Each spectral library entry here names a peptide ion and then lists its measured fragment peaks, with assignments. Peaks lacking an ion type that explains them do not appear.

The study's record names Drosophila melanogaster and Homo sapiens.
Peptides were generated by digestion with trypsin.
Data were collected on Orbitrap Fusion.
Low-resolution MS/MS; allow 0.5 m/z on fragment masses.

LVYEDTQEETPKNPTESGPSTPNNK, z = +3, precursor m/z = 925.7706
-----
[129.1, 91] <y1-18>
[136.0, 264] <immonium Y>
[147.1, 50] <y1>
[185.2, 999] <a2>
[213.1, 370] <b2>
[261.1, 51] <y2>
[376.2, 71] <b3>
[472.2, 324] <y4>
[473.2, 81] <y4 iso1>
[573.1, 61] <y5>
[615.3, 139] <y12^2>
[620.2, 52] <b5>
[721.3, 60] <b6>
[739.2, 41] <y7-18>
[757.2, 120] <y7>
[758.3, 45] <y7 iso1>
[784.5, 228] <y15^2>
[814.3, 118] <y8>
[822.9, 51] <b14^2>
[834.6, 99] <y16^2>
[849.4, 106] <b7>
[873.4, 45] <b15^2>
[899.5, 59] <y17^2>
[901.3, 188] <y9>
[902.3, 41] <y9 iso1>
[963.9, 130] <y18^2>
[978.3, 107] <b8>
[979.2, 62] <b8 iso1>
[1018.9, 103] <y19-18^2>
[1027.9, 74] <y19^2>
[1030.4, 80] <y10>
[1078.6, 155] <y20^2>
[1127.4, 97] <y21-17^2 or y21-18^2>
[1131.4, 47] <y11>
[1136.1, 209] <y21^2>
[1201.0, 135] <b22^2 or y22^2>
[1228.4, 85] <y12>
[1282.1, 90] <y23^2>
-----
Assignment confidence: 0.99

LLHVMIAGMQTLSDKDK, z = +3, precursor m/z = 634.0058
-----
[110.2, 230] <immonium H>
[129.1, 617] <y1-18>
[147.1, 406] <y1>
[199.1, 580] <a2>
[209.1, 638] <b2-18>
[227.1, 293] <b2>
[262.1, 171] <y2>
[364.2, 489] <b3>
[390.2, 241] <y3>
[463.5, 999] <b4>
[592.2, 550] <y5>
[594.2, 423] <b5>
[597.2, 167] <y11^2>
[598.4, 438] <b11^2>
[705.2, 399] <y6>
[706.4, 214] <y6 iso1>
[707.3, 238] <b6>
[719.4, 251] <y13^2>
[769.0, 229] <y14^2>
[806.3, 581] <y7>
[807.4, 346] <y7 iso1>
[835.4, 509] <b8>
[837.6, 454] <y15^2>
[934.3, 172] <y8>
-----
Assignment confidence: 0.99

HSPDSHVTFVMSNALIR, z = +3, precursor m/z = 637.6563
-----
[120.1, 215] <immonium F>
[175.2, 246] <y1>
[225.1, 561] <b2>
[331.3, 999] <b6^2>
[380.8, 333] <b7^2>
[422.3, 616] <b8-18^2>
[431.3, 464] <b8^2>
[437.2, 167] <b4>
[472.3, 139] <y4>
[495.7, 339] <b9-18^2>
[506.1, 157] <b5-18>
[554.4, 178] <b10^2>
[631.6, 456] <p-18^3>
[643.2, 194] <b6-18>
[661.3, 218] <b6>
[662.1, 104] <b6 iso1>
[673.3, 454] <y6>
[674.3, 120] <y6 iso1>
[804.4, 550] <y7>
[805.3, 371] <y7 iso1>
[887.6, 164] <y16^2>
[903.4, 456] <y8>
[904.4, 290] <y8 iso1>
[1050.5, 310] <y9>
[1051.5, 224] <y9 iso1>
[1151.5, 481] <y10>
[1152.5, 357] <y10 iso1>
-----
Assignment confidence: 0.99

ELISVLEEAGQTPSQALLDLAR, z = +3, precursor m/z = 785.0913
-----
[157.0, 71] <y1-18>
[175.1, 134] <y1>
[215.1, 287] <a2>
[225.1, 53] <b2-18>
[243.1, 483] <b2>
[246.1, 74] <y2>
[338.2, 132] <b3-18>
[342.2, 81] <y3-17>
[356.2, 90] <b3>
[359.2, 280] <y3>
[360.2, 52] <y3 iso1>
[425.2, 220] <b4-18>
[426.2, 76] <b4-18 iso1>
[443.2, 126] <b4>
[474.2, 252] <y4>
[524.2, 225] <b5-18>
[525.2, 72] <b5-18 iso1>
[542.2, 355] <b5>
[587.3, 363] <y5>
[588.2, 125] <y5 iso1>
[592.8, 135] <y11^2>
[655.3, 53] <b6>
[684.2, 52] <b13^2>
[700.3, 332] <y6>
[701.3, 159] <y6 iso1>
[771.4, 442] <y7>
[772.4, 149] <y7 iso1>
[899.4, 152] <y8>
[900.4, 100] <y8 iso1>
[913.4, 65] <b8>
[986.4, 190] <y9>
[987.4, 122] <y9 iso1>
[1065.5, 58] <y10-18>
[1083.5, 999] <y10>
[1084.5, 635] <y10 iso1>
[1184.5, 175] <y11>
[1185.6, 87] <y11 iso1>
-----
Assignment confidence: 0.99